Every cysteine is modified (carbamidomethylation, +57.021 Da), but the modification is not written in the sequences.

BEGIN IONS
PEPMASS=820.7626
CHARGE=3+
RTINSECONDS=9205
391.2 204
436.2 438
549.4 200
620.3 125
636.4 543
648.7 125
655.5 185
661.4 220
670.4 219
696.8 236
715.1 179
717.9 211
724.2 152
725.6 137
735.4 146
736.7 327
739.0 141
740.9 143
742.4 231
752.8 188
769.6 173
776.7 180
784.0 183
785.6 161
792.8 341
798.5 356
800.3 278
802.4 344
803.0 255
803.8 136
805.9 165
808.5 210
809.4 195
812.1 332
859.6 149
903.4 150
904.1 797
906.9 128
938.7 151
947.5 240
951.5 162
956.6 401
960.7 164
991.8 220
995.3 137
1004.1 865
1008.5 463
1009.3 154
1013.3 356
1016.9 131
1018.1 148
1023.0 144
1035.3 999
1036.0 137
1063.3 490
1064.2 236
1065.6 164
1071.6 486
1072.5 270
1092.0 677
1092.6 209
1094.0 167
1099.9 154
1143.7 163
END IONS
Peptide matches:
* AIQLTQSPASLAASLGDTVSITCR	probable
PTMs: only the fixed ones
Formula: C103H178N30O37S
Calculated monoisotopic mass: 2459.2690 Da
Precursor error: -1.2 ppm
Cleavages seen: 11 of 23
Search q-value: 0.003
Neutral mass: 2459.266 Da
Matched peaks:
y3: 436.2
y4: 549.4
y5: 636.4
y6: 735.4
y8: 951.5
y9: 1008.5
y20++: 1018.1
b6: 655.5
b7: 742.4
b14++: 670.4
b20++: 956.6
b21++: 1013.3
b23++: 1143.7
b11-H2O: 1092.6
b21-H2O++: 1004.1

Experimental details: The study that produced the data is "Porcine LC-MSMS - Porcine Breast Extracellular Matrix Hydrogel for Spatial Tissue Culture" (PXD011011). The biological material was derived from Sus scrofa domesticus. Sample details: material: decellularized breast fatty tissue extracellular matrix. The proteins had been digested by trypsin. The peptides were measured on LTQ Orbitrap Elite. MS2 resolution: low (0.5 m/z tolerance).